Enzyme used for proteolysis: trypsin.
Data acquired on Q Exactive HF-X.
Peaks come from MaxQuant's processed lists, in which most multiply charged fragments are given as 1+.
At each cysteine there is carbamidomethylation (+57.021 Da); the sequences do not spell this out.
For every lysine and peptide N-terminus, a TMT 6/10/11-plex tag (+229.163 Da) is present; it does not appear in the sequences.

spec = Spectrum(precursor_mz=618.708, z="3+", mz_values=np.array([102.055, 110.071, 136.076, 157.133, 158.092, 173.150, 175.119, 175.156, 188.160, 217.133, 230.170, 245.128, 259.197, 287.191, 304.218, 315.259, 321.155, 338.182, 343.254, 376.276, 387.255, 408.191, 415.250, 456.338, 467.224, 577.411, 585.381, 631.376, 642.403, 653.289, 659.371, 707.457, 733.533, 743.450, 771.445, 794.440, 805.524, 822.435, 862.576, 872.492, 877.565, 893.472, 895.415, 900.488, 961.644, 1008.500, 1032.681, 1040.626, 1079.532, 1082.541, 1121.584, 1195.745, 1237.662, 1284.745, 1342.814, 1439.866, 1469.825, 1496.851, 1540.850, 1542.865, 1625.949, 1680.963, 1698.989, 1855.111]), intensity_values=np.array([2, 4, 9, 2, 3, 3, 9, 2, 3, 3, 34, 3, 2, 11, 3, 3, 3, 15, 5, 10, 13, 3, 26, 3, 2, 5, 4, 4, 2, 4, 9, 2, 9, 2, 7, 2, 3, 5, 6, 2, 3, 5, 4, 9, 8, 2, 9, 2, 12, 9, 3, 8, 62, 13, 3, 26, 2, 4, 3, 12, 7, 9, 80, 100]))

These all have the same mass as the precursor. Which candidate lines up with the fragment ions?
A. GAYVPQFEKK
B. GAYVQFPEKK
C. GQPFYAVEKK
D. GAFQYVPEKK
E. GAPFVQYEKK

Choice C (GQPFYAVEKK). Matching b and y ions: 5 for A, 5 for B, 14 for C, 5 for D and 5 for E.

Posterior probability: 0.99
Explained peaks:
102.055,immonium E
136.076,immonium Y
230.170,cleaved tag
259.197,a1
287.191,b1
376.276,y1
387.255,a2
408.191,int PFY
415.250,b2
631.376,a4
659.371,b4
733.533,y2
794.440,a5
822.435,b5
862.576,y3
893.472,b6
961.644,y4
1032.681,y5
1121.584,b8
1195.745,y6
1342.814,y7
1439.866,y8